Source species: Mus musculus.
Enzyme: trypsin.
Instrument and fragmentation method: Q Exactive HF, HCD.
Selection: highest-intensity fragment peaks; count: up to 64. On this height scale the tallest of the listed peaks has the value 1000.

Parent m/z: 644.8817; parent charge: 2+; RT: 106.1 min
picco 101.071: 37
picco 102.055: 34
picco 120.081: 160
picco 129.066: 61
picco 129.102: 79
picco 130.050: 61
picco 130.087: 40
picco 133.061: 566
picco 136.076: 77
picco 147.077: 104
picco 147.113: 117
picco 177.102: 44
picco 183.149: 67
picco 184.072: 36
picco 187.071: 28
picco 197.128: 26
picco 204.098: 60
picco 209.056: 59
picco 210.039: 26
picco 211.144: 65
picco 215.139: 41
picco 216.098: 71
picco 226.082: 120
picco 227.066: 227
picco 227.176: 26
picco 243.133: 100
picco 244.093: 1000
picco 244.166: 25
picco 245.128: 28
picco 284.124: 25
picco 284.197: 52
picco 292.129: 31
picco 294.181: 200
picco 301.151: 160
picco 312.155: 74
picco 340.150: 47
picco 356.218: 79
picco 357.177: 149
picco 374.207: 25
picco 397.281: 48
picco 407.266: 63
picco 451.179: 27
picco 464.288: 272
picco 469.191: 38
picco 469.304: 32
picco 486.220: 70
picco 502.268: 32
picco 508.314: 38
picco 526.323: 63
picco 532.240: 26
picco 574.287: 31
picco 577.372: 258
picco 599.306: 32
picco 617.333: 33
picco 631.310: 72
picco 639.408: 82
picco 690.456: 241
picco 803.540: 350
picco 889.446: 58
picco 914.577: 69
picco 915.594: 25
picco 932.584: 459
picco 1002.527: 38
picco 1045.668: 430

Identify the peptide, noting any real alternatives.
DQLELLLGLFK [0.99]

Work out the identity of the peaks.
147.113 → y1 +K
294.181 → y2 +F
407.266 → y3 +L
464.288 → y4 +G
577.372 → y5 +L
690.456 → y6 +L
803.540 → y7 +L
932.584 → y8 +E
1045.668 → y9 +L
244.093 → b2 +DQ
357.177 → b3 +L
486.220 → b4 +E
599.306 → b5 +L
129.102 → y1-H2O
130.087 → y1-NH3
914.577 → y8-H2O
226.082 → b2-H2O
227.066 → b2-NH3
340.150 → b3-NH3
469.191 → b4-NH3
216.098 → a2
215.139 → internal LE-CO
227.176 → internal LL
243.133 → internal LE
284.197 → internal LLG
356.218 → internal LEL
397.281 → internal LLLG
469.304 → internal LELL
101.071 → imm. Q
102.055 → imm. E
120.081 → imm. F